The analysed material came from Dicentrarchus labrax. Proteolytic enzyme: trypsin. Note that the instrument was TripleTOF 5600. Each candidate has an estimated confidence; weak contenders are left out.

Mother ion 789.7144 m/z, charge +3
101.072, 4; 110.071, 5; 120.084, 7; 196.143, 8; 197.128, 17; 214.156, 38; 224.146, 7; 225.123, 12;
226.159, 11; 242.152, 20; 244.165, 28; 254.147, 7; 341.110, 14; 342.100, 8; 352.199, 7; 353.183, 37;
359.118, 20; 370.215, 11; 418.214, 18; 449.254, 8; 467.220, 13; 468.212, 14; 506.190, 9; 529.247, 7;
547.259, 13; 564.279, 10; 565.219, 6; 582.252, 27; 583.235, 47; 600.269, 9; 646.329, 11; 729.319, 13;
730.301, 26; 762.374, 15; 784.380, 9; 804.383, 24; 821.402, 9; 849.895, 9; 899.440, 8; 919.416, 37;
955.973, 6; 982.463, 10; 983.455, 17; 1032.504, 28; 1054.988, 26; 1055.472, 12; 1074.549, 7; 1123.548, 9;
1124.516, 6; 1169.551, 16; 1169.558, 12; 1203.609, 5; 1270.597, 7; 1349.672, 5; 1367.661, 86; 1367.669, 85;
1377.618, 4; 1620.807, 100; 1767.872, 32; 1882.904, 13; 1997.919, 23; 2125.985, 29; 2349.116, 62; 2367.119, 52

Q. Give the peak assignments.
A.
a1	101.072
immonium H	110.071
immonium F	120.084
internal VP	197.128
a2	214.156
b2-NH3	225.123
b2	242.152
y2	244.165
b3-H2O	352.199
b3-NH3	353.183
internal QDD	359.118
b3	370.215
y3	418.214
b4-H2O	467.220
b4-NH3	468.212
internal QDDF	506.190
y4-H2O	529.247
y4	547.259
internal PTHLD	564.279
b5-H2O	582.252
b5-NH3	583.235
b5	600.269
y5	646.329
b6-H2O	729.319
b6-NH3	730.301
y14^2	762.374
y7	804.383
y8	919.416
b9-H2O	982.463
b9-NH3	983.455
y9	1032.504
y19-NH3^2	1054.988
y10	1169.558
y11	1270.597
y12-H2O	1349.672
y12	1367.661
y15	1620.807
y16	1767.872
y17	1882.904
y18	1997.919
y19	2125.985
parent	2367.119

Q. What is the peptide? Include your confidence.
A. QIQDDFPGVPTHLDSAVEC[Propionamide]PK
Conf.: 0.99
Other contenders: none close